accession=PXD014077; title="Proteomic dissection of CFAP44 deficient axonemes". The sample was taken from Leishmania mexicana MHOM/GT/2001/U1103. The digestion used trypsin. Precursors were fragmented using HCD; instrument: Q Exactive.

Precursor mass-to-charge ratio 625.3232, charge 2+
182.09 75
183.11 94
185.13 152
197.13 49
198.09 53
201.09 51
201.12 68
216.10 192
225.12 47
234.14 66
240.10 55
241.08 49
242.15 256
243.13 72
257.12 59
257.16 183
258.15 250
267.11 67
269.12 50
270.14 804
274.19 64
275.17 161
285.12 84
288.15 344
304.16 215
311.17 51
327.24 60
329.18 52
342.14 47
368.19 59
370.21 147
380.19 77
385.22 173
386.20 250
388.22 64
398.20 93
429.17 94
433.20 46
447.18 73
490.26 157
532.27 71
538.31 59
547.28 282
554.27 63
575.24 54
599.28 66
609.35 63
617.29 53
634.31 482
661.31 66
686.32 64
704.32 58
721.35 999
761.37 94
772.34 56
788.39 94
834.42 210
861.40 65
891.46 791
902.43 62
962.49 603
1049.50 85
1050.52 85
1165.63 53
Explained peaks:
- y2, 275.17
- y4, 490.26
- y5, 547.28
- y6, 634.31
- y7, 721.35
- y8, 834.42
- y9, 891.46
- y10, 962.49
- b3, 288.15
- y2-H2O, 257.16
- y2-NH3, 258.15
- y3-H2O, 385.22
- y3-NH3, 386.20
- y6-NH3, 617.29
- y7-NH3, 704.32
- b3-H2O, 270.14
- b5-H2O, 398.20
- SI-H2O internal, 183.11
- IA internal, 185.13
- SQ-H2O internal, 198.09
- SI internal, 201.12
- SQ internal, 216.10
- IAG internal, 242.15
- QQ internal, 257.12
- SIAG internal, 329.18
Ranked matches:
1. SSIAGISSGSQQK	99%
Molecular formula: C50H88N16O21; Theoretical neutral mass: 1248.6310 Da; Intensity explained: 71%; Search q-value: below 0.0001; Protein: NAD(P)-dependent steroid dehydrogenase-like protein (LMXM_06_0350, E9AKR3); Protein positions: 342-354; Organism: Leishmania mexicana; Observed mass: 1248.632 Da